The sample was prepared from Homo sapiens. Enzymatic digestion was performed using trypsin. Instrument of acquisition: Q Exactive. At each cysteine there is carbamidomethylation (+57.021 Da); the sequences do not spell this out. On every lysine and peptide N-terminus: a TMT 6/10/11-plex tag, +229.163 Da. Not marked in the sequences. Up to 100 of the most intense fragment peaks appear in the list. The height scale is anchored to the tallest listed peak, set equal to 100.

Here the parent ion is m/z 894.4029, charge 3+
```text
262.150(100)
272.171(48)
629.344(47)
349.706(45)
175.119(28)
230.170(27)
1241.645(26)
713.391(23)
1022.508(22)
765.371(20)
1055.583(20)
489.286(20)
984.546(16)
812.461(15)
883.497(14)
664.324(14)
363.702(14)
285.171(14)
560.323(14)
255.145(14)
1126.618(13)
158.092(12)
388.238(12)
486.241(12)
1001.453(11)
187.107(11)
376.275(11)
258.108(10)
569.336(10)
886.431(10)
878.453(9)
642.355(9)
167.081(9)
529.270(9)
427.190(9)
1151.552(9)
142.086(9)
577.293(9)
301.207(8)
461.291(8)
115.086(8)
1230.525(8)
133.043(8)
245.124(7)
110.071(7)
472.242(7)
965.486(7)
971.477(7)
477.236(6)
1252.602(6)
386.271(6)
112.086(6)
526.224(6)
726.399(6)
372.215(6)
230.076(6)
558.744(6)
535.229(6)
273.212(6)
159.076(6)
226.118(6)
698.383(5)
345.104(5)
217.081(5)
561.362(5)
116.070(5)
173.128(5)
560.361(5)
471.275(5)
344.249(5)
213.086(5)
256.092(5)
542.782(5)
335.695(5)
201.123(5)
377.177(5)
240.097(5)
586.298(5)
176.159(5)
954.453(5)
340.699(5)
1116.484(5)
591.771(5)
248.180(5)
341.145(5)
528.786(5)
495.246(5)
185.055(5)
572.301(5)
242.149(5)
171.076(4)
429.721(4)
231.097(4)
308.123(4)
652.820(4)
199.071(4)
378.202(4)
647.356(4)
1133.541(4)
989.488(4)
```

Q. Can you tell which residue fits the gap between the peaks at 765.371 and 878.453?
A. Gap 113.082: leucine or isoleucine (L/I), residue mass 113.084.

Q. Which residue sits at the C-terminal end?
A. Residue: arginine (R).

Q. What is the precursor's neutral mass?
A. It comes to 2680.187 Da, via (m/z − 1.00728) × 3.

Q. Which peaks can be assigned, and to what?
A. 175.119 y1 +R | 262.150 y2 +S | 377.177 y3 +D | 577.293 y5 +SL | 664.324 y6 +S | 765.371 y7 +T | 878.453 y8 +L | 965.486 y9 +S | 1022.508 y10 +G | 1151.552 y11 +E | 1252.602 y12 +T | 386.271 b1 +R | 427.190 b5(2+) | 535.229 b7(2+) +SE | 591.771 b8(2+) +L | 158.092 y1-NH3 | 245.124 y2-NH3 | 1133.541 y11-H2O | 242.149 b2-NH3(2+) | 569.336 b3-H3PO4 | 285.171 b3-H3PO4(2+) | 698.383 b4-H3PO4 | 378.202 b5-H3PO4(2+) | 971.477 b7-H3PO4 | 486.241 b7-H3PO4(2+) | 526.224 b7-H2O(2+) | 542.782 b8-H3PO4(2+) | 586.298 b9-H3PO4(2+) | 112.086 Imm-R-NH3 | 133.043 Imm-C(cam) | 230.170 whole tag

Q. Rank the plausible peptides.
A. RNS(+79.97)EGSELSCTEGSLTSSLDSR (99%)

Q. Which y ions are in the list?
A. y1, y2, y3, y5, y6, y7, y8, y9, y10, y11 and y12.

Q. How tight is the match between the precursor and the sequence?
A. The computed m/z is 894.4023; the error is therefore +0.7 ppm.

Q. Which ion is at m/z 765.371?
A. The ion observed at m/z 765.371 is y7. It represents the last 7 residues (TSSLDSR), charge 1+.

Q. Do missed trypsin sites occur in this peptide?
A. n = 1; after R1.